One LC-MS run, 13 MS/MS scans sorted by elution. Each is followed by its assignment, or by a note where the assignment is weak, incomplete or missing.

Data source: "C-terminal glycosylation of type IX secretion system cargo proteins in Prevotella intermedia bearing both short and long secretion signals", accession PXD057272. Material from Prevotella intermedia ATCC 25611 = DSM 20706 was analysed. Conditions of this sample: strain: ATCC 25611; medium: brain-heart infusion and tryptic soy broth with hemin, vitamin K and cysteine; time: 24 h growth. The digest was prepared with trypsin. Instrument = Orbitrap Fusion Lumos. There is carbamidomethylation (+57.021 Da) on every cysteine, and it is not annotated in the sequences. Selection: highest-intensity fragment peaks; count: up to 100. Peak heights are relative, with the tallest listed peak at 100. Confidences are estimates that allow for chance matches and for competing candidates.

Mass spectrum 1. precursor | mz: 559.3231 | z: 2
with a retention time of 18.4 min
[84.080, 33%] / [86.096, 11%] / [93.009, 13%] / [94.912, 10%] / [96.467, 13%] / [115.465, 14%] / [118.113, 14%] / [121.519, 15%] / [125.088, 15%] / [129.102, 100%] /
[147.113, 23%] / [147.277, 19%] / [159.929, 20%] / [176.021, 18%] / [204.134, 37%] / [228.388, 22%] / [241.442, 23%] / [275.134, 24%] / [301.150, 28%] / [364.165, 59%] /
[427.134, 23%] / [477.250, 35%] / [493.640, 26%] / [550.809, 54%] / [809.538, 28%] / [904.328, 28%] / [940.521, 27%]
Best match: KGDKVIICGK
Chance of being right: 99%
Modifications: only the fixed ones
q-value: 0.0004
Order taken from the database: K1-D3, K4-I6
Ion assignments: y(1) 147.113, y(2) 204.134, y(3) 364.165, y(4) 477.250, b(3) 301.150, y(1)-H2O 129.102, precursor-NH3²⁺ 550.809, K-NH3 immonium 84.080, L/I immonium 86.096

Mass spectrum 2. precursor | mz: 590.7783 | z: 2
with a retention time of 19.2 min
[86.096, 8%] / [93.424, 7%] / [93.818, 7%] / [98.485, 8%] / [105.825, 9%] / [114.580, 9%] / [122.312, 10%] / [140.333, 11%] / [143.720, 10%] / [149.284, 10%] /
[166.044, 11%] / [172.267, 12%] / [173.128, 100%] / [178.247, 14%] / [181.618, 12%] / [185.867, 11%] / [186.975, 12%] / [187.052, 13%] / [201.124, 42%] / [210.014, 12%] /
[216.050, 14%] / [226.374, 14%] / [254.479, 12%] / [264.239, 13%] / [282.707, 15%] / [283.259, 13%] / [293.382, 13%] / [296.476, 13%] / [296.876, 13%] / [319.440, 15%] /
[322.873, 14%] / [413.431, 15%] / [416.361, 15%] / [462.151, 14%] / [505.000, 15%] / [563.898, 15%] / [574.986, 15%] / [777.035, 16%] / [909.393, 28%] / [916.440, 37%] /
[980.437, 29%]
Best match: SLAGEM[+15.9949]ETAQK
Chance of being right: 60%
Ion assignments: y(8) 909.393, y(9) 980.437, b(2) 201.124, y(9)-CH4SO 916.440, a(2) 173.128, L/I immonium 86.096

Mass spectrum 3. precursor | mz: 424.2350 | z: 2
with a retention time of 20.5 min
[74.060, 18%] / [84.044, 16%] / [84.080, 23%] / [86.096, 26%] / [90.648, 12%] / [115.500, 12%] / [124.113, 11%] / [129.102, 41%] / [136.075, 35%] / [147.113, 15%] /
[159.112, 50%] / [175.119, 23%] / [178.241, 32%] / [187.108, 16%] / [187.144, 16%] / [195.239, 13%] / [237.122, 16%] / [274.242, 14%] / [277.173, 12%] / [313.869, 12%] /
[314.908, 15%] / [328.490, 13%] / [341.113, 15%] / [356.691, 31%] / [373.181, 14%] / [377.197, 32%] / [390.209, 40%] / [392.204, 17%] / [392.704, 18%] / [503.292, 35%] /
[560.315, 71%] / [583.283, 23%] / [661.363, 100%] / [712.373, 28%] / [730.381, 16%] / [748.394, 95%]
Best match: VSTGLQSR
Chance of being right: 99%
Modifications: none
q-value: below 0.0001
Order taken from the database: Q6-S7
Ion assignments: y(1) 175.119, y(3) 390.209, y(4) 503.292, y(5) 560.315, y(6) 661.363, y(7) 748.394, b(2) 187.108, y(3)-NH3 373.181, y(7)-H2O 730.381, a(2) 159.112, T immonium 74.060, Q-NH3 immonium 84.044, L/I immonium 86.096

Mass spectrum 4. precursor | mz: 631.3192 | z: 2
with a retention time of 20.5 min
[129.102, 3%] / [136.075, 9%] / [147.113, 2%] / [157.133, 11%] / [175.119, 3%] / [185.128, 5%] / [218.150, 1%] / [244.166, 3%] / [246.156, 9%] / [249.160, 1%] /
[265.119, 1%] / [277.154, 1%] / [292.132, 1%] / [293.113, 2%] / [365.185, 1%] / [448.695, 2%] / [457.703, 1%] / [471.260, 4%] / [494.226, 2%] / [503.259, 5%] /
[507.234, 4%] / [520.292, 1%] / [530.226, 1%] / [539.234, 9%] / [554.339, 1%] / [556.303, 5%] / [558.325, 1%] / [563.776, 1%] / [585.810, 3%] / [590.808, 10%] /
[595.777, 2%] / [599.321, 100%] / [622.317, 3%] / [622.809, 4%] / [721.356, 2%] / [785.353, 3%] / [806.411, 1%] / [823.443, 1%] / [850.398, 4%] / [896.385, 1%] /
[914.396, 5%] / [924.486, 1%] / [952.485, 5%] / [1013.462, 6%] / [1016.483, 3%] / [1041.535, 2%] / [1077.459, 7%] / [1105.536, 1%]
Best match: RGLVQGM[+15.9949]EEAR
Chance of being right: 90%
Modifications: oxidation on M7
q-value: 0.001
Order taken from the database: G2-Q5, G6-E9
Ion assignments: y(1) 175.119, y(2) 246.156, y(10) 1105.536, b(5) 554.339, b(9) 1016.483, y(10)-CH4SO 1041.535, b(8)-CH4SO 823.443, b(9)-CH4SO 952.485, precursor-CH4SO²⁺ 599.321, precursor-H2O²⁺ 622.317, precursor-NH3²⁺ 622.809

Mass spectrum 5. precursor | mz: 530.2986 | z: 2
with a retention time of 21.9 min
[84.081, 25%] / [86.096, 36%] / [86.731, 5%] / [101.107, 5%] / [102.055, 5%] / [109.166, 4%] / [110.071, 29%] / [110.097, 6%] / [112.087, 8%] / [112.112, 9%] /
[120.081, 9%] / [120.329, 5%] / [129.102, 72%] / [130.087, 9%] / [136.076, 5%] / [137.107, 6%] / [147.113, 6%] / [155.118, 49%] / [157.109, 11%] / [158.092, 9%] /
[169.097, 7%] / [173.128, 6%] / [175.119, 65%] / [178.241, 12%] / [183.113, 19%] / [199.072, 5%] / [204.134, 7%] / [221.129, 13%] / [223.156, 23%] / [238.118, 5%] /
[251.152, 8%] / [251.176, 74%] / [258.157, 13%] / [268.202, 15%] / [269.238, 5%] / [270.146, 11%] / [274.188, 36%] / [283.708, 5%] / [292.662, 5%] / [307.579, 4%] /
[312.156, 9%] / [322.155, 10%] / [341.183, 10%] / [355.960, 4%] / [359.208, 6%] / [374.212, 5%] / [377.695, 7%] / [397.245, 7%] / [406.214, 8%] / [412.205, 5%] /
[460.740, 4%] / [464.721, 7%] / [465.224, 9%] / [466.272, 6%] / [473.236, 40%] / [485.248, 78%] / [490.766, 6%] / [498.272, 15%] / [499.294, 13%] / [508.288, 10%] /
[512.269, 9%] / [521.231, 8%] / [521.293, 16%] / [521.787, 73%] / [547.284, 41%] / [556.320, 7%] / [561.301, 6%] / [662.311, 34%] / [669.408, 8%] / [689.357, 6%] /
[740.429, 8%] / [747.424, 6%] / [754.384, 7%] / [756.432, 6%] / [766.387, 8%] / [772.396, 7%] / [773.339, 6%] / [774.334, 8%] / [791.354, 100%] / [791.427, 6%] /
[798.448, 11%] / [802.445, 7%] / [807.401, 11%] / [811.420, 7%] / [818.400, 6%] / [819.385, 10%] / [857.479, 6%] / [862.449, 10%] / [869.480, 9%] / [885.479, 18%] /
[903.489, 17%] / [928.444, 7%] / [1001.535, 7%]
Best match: RTLQGLSER
Chance of being right: 99%
Modifications: none
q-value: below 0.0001
Order taken from the database: none
Ion assignments: y(1) 175.119, y(5) 561.301, y(6) 689.357, y(7) 802.445, y(8) 903.489, b(2) 258.157, b(4) 499.294, b(5) 556.320, b(6) 669.408, b(7) 756.432, b(8) 885.479, y(1)-H2O 157.109, y(1)-NH3 158.092, a(8) 857.479, precursor-H2O²⁺ 521.293, precursor-NH3²⁺ 521.787, L/I immonium 86.096, E immonium 102.055, R-NH3 immonium 112.087

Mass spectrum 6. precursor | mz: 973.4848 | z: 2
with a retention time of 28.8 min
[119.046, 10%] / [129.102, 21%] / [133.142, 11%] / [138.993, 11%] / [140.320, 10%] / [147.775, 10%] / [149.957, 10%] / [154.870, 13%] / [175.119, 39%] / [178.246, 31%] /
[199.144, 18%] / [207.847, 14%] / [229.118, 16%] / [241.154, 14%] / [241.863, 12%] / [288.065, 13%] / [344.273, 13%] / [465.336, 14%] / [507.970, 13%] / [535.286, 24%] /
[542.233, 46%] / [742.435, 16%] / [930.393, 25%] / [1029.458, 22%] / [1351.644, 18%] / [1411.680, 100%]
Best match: KGVSYPATLVTTADHDDR
Chance of being right: 90%
Modifications: none
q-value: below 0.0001
Order taken from the database: K1-Y5, P6-L9, T11-D14, H15-D17
Ion assignments: y(1) 175.119, y(4) 542.233, y(8) 930.393, y(9) 1029.458, y(13) 1411.680, b(5) 535.286

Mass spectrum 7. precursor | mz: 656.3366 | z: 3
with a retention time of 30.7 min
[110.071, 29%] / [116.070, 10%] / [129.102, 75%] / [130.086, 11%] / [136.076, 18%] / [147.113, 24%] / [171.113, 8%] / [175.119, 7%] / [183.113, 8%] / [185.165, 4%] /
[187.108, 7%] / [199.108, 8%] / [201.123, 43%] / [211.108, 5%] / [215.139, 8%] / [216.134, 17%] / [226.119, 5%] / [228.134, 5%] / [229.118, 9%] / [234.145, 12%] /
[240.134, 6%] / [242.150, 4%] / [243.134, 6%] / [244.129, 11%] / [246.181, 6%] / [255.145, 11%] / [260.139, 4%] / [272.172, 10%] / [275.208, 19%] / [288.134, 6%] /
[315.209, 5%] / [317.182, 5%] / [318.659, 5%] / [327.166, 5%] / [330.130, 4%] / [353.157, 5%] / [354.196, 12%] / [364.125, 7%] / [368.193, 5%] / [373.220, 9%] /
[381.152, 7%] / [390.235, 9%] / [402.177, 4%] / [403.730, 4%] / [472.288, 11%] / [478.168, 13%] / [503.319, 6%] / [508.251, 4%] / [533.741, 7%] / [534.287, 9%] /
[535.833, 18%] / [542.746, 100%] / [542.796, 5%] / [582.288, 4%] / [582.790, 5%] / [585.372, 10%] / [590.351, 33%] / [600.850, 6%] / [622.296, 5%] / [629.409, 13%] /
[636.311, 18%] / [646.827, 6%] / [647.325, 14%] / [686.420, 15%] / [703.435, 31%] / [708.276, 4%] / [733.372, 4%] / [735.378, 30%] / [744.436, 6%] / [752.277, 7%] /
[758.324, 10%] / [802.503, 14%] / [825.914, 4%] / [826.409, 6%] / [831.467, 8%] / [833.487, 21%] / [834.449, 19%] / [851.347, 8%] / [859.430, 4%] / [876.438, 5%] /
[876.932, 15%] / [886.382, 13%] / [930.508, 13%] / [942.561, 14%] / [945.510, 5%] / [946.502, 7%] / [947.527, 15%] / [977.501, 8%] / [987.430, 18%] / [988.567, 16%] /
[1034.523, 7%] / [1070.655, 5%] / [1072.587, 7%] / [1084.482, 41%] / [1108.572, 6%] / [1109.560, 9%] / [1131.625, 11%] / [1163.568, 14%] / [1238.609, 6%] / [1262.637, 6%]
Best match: SKTWNLEYNSDNRLVK
Chance of being right: 90%
Modifications: none
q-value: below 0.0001
Order taken from the database: S1-K2, W4-E7, N12-L14
Ion assignments: y(1) 147.113, y(2) 246.181, y(5) 629.409, y(5)²⁺ 315.209, y(6) 744.436, y(7) 831.467, y(8) 945.510, y(9) 1108.572, y(13)²⁺ 825.914, y(14)²⁺ 876.438, b(2) 216.134, b(3) 317.182, b(7) 859.430, y(1)-H2O 129.102, y(1)-NH3 130.086, b(2)-NH3 199.108, Y immonium 136.076, y(13)²⁺ M+1 826.409

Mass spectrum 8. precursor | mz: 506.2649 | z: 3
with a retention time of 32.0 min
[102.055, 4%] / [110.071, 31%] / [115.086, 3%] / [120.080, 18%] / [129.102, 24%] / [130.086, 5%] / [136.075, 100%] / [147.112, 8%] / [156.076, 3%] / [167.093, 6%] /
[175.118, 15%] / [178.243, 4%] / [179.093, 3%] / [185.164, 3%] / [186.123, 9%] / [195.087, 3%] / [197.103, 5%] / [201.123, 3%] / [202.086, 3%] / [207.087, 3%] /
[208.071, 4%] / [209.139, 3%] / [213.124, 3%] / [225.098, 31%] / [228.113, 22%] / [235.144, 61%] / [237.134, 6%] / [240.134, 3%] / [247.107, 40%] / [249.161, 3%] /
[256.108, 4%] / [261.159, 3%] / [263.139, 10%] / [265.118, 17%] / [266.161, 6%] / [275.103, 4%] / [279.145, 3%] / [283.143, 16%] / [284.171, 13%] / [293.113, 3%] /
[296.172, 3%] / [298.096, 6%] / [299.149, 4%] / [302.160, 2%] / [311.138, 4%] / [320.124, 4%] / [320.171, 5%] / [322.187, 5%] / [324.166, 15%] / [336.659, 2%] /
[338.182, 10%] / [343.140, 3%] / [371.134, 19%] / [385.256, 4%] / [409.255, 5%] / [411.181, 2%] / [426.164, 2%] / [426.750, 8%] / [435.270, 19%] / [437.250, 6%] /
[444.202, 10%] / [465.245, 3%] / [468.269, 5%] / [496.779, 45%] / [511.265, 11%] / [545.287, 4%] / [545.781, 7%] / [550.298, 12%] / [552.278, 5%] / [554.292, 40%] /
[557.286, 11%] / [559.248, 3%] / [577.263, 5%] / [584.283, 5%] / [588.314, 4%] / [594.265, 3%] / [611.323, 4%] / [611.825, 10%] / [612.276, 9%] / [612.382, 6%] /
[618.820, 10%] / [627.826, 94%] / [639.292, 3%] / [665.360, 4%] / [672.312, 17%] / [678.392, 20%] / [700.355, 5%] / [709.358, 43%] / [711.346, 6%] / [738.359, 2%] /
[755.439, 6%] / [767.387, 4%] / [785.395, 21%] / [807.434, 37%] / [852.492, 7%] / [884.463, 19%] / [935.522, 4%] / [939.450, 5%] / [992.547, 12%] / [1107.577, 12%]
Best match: VYFDGKEKDLFR
Chance of being right: 99%
Modifications: none
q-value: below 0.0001
Order taken from the database: none
Ion assignments: y(1) 175.118, y(2) 322.187, y(3) 435.270, y(4) 550.298, y(5) 678.392, y(6) 807.434, y(7) 935.522, y(7)²⁺ 468.269, y(8) 992.547, y(8)²⁺ 496.779, y(9) 1107.577, y(9)²⁺ 554.292, y(10)²⁺ 627.826, y(11)²⁺ 709.358, b(2) 263.139, y(9)-H2O²⁺ 545.287, y(9)-NH3²⁺ 545.781, y(10)-H2O²⁺ 618.820, y(11)-H2O²⁺ 700.355, a(2) 235.144, internal GK 186.123, internal LF 261.159, internal YF-CO 283.143, internal YF 311.138, internal FDG 320.124, internal YFD 426.164, E immonium 102.055, F immonium 120.080, Y immonium 136.075
Apparently also in the isolation window: EYLSHVIDLCHK (3+, m/z 505.25): y(1) 147.112, y(2) 284.171, b(2) 293.113, y(3) 444.202, y(4) 557.286, y(5) 672.312, y(6) 785.395, y(7) 884.463

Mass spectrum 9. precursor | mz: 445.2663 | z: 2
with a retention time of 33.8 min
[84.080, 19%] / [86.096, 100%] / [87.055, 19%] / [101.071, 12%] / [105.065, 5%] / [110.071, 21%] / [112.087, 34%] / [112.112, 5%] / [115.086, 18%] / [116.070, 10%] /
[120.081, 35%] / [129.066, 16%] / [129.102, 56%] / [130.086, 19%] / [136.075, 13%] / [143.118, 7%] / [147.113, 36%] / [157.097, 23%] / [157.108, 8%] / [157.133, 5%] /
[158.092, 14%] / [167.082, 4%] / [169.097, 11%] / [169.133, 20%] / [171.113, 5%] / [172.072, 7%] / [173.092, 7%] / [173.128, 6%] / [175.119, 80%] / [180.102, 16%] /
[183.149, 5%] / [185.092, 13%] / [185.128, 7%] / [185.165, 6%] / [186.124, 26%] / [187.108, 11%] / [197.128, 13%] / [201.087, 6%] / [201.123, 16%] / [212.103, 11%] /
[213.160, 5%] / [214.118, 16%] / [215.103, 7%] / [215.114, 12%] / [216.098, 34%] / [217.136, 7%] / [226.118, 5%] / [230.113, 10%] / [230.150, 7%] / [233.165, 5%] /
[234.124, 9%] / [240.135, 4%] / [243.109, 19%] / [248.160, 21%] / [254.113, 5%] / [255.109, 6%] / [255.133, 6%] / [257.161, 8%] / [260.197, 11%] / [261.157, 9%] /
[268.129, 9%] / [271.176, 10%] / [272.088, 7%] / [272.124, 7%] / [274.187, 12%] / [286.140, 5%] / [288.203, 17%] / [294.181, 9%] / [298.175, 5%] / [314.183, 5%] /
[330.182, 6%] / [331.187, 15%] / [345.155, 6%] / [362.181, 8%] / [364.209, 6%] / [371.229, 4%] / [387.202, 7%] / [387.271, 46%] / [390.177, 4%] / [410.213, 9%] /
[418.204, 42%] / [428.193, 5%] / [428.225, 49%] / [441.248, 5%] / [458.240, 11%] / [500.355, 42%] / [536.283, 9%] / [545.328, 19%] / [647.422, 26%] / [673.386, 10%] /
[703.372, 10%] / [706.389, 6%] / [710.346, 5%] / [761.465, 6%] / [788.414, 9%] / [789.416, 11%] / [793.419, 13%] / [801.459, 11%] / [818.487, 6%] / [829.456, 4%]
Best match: AGNFIIVR
Chance of being right: 99%
Modifications: none
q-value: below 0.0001
Order taken from the database: none
Ion assignments: y(1) 175.119, y(2) 274.187, y(3) 387.271, y(4) 500.355, y(5) 647.422, y(6) 761.465, y(7) 818.487, b(2) 129.066, b(3) 243.109, b(4) 390.177, y(1)-H2O 157.108, y(1)-NH3 158.092, y(2)-NH3 257.161, y(7)-NH3 801.459, a(2) 101.071, a(3) 215.114, a(4) 362.181, L/I immonium 86.096, N immonium 87.055, R-NH3 immonium 112.087, F immonium 120.081

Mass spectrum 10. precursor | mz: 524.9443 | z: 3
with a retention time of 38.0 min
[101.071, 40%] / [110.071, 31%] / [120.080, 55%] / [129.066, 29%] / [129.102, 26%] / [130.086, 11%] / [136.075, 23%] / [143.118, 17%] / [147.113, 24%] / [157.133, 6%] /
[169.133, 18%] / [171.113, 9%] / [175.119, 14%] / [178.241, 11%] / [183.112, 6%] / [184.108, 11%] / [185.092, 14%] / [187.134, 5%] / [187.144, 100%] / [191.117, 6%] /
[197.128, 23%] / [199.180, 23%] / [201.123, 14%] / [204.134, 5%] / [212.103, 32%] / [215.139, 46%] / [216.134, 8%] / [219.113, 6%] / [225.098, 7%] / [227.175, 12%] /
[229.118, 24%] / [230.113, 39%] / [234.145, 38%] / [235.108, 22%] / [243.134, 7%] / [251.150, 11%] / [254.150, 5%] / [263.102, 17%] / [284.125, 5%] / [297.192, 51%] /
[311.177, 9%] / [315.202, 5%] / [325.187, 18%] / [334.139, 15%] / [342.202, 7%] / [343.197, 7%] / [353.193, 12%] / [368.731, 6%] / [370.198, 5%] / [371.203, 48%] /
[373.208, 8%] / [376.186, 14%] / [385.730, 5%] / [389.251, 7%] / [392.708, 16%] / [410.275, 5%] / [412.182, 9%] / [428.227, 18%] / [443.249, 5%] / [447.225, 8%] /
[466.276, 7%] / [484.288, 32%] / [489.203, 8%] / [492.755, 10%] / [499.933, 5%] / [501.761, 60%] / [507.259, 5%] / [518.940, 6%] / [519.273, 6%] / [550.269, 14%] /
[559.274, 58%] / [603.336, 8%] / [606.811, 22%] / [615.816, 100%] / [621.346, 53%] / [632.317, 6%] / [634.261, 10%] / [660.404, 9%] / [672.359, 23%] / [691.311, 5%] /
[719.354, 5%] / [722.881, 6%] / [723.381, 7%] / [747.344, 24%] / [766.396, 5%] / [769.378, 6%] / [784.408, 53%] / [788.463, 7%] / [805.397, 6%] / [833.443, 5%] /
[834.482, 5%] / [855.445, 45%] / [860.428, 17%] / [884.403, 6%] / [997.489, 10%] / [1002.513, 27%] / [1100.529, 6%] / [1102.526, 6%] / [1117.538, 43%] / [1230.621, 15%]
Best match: GATLLDFAYHIHSK
Chance of being right: 99%
Modifications: none
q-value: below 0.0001
Order taken from the database: G1-A2
Ion assignments: y(1) 147.113, y(2) 234.145, y(3) 371.203, y(4) 484.288, y(5) 621.346, y(5)²⁺ 311.177, y(6) 784.408, y(6)²⁺ 392.708, y(7) 855.445, y(7)²⁺ 428.227, y(8) 1002.513, y(8)²⁺ 501.761, y(9) 1117.538, y(9)²⁺ 559.274, y(10) 1230.621, y(10)²⁺ 615.816, y(11)²⁺ 672.359, y(12)²⁺ 722.881, b(2) 129.066, b(3) 230.113, b(4) 343.197, y(1)-H2O 129.102, y(1)-NH3 130.086, y(2)-H2O 216.134, y(3)-H2O 353.193, y(4)-H2O 466.276, y(5)-H2O 603.336, y(6)-H2O 766.396, y(8)-H2O²⁺ 492.755, y(9)-H2O²⁺ 550.269, y(10)-H2O²⁺ 606.811, b(3)-H2O 212.103, b(4)-H2O 325.187, a(2) 101.071, a(4) 315.202, precursor-H2O³⁺ 518.940, precursor-NH3³⁺ 519.273, internal TL-CO 187.144, internal FA-CO 191.117, internal TL-H2O 197.128, internal LL-CO 199.180, internal LD-CO 201.123, internal TL 215.139, internal FA 219.113, internal HS 225.098, internal LL 227.175, internal LD 229.118, internal AY 235.108, internal HI 251.150, internal DF 263.102, internal DFA 334.139, internal LLD 342.202, internal LDF 376.186, internal TLLD 443.249, internal LDFA 447.225, H immonium 110.071, F immonium 120.080, Y immonium 136.075, y(12)²⁺ M+1 723.381

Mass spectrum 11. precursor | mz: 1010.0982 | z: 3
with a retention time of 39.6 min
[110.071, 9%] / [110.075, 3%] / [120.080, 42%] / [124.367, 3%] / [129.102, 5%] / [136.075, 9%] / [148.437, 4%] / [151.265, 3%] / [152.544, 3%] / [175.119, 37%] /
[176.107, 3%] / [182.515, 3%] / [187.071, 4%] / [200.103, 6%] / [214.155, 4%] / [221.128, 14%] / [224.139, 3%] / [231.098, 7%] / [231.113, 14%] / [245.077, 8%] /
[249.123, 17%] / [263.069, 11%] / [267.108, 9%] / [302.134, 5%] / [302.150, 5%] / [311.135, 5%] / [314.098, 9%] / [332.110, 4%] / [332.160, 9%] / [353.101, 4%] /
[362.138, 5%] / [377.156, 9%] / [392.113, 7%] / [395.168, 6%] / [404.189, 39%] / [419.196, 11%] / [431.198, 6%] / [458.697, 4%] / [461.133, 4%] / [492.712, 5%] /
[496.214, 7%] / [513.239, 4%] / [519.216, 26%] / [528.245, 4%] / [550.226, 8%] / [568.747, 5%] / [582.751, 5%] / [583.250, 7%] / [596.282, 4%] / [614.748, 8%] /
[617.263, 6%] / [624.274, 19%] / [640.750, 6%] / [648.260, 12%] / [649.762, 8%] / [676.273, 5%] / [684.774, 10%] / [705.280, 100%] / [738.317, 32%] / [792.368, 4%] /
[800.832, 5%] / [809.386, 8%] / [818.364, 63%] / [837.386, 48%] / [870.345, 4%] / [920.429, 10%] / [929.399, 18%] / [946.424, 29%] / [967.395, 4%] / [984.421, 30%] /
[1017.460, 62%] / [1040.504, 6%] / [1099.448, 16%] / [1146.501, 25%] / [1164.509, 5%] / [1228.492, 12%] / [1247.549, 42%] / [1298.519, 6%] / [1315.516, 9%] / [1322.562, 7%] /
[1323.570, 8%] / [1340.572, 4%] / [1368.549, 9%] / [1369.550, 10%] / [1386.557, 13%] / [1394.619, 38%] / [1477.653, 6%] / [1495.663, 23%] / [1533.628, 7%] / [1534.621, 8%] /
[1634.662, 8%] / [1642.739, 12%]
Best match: HEQTQNVM[+15.9949]DESAFTFTEAQLGEDNDR
Chance of being right: 99%
Modifications: oxidation on M8
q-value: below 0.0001
Order taken from the database: H1-E2, N24-D25
Ion assignments: y(1) 175.119, y(3) 404.189, y(4) 519.216, y(5) 648.260, y(6) 705.280, y(7) 818.364, y(8) 946.424, y(9) 1017.460, y(10) 1146.501, y(11) 1247.549, y(12) 1394.619, y(13) 1495.663, y(14) 1642.739, b(2) 267.108, b(3) 395.168, b(4) 496.214, b(5) 624.274, b(6) 738.317, b(7) 837.386, b(7)²⁺ 419.196, b(8) 984.421, b(8)²⁺ 492.712, b(9) 1099.448, b(9)²⁺ 550.226, b(10) 1228.492, b(10)²⁺ 614.748, b(11) 1315.516, b(12) 1386.557, b(13) 1533.628, b(14) 1634.662, y(8)-NH3 929.399, y(13)-H2O 1477.653, b(3)-H2O 377.156, b(8)-CH4SO 920.429, b(8)-NH3 967.395, b(12)-CH4SO 1322.562, b(12)-H2O 1368.549, b(12)-H2O²⁺ 684.774, a(5) 596.282, a(7) 809.386, internal GE 187.071, internal AQ 200.103, internal FT-CO 221.128, internal TE 231.098, internal FT-H2O 231.113, internal DE 245.077, internal FT 249.123, internal M[+15.9949]D 263.069, internal TEA 302.134, internal DES-H2O 314.098, internal DES 332.110, internal VM[+15.9949]D 362.138, internal M[+15.9949]DE 392.113, H immonium 110.071, F immonium 120.080, b(12)-CH4SO M+1 1323.570, b(12)-H2O M+1 1369.550, b(13) M+1 1534.621

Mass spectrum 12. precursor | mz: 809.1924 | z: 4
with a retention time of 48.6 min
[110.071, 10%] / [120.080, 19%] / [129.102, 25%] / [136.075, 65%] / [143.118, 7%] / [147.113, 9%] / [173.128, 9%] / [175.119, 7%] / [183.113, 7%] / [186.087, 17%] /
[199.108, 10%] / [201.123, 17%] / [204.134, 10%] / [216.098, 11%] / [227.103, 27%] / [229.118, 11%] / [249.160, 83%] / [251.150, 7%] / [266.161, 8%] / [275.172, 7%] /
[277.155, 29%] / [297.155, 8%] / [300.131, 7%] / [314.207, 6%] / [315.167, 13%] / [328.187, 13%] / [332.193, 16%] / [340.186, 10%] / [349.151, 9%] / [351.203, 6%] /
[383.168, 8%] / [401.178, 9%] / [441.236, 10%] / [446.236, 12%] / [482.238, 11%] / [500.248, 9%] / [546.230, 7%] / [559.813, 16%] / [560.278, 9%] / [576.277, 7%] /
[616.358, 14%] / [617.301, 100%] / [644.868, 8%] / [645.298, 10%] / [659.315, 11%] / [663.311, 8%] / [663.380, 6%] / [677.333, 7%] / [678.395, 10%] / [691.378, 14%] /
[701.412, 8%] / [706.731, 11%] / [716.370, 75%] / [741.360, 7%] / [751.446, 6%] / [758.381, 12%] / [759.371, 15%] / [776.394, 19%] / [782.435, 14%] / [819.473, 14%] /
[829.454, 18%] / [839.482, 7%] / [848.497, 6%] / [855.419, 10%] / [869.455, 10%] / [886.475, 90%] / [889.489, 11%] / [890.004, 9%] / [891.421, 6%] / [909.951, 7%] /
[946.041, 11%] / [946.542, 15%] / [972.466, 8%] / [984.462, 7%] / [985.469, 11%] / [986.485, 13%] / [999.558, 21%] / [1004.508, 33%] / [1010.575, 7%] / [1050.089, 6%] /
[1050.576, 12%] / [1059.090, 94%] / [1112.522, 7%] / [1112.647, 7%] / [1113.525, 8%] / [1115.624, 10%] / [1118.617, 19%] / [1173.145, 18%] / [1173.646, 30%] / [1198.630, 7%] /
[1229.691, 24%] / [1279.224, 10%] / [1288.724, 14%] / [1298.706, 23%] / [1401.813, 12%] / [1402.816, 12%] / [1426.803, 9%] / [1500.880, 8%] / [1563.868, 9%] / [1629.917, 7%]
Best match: IYGQNTVIDIPELTLHKGELIGLVGNNGAGK
Chance of being right: 99%
Modifications: none
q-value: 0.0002
Order taken from the database: I1-Y2, G3-N5, P11-E12, L13-L15, G18-E19
Ion assignments: y(1) 147.113, y(2) 204.134, y(3) 275.172, y(4) 332.193, y(5) 446.236, y(6) 560.278, y(7) 617.301, y(8) 716.370, y(9) 829.454, y(10) 886.475, y(11) 999.558, y(12) 1112.647, y(14) 1298.706, y(15) 1426.803, y(16) 1563.868, y(16)²⁺ 782.435, y(19)²⁺ 946.041, y(21)²⁺ 1059.090, y(22)²⁺ 1115.624, y(23)²⁺ 1173.145, y(24)²⁺ 1229.691, y(25)²⁺ 1279.224, b(2) 277.155, b(5) 576.277, b(6) 677.333, b(7) 776.394, b(9) 1004.508, y(1)-H2O 129.102, y(4)-NH3 315.167, y(10)-NH3 869.455, y(21)-H2O²⁺ 1050.089, y(21)-NH3²⁺ 1050.576, b(6)-H2O 659.315, b(7)-H2O 758.381, b(7)-NH3 759.371, b(9)-H2O 986.485, a(2) 249.160, internal TV-CO 173.128, internal TV-H2O 183.113, internal GQ 186.087, internal PE-CO 199.108, internal TV 201.123, internal NT 216.098, internal PE 227.103, internal ID 229.118, internal LH 251.150, internal HK 266.161, internal GQN 300.131, internal TVI 314.207, internal VID 328.187, internal IPE 340.186, internal YGQ 349.151, internal GQNT 401.178, internal PELT 441.236, internal PELTLH 691.378, H immonium 110.071, Y immonium 136.075, y(19)²⁺ M+1 946.542, y(23)²⁺ M+1 1173.646

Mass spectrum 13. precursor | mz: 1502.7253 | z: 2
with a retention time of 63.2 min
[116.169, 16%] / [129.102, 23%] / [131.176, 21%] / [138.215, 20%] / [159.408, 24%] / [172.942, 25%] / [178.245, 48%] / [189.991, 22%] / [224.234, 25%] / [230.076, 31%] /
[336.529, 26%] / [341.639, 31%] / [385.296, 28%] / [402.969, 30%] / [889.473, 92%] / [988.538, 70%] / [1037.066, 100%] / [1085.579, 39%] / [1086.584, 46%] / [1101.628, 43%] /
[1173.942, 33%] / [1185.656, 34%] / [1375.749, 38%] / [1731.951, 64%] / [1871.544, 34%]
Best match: ETDDDNNQPPFPFICLLVSGGNSQIVK
Chance of being right: 60%
Ion assignments: y(9) 889.473, y(10) 988.538, y(11) 1101.628, y(16) 1731.951, y(19)²⁺ 1037.066, y(1)-H2O 129.102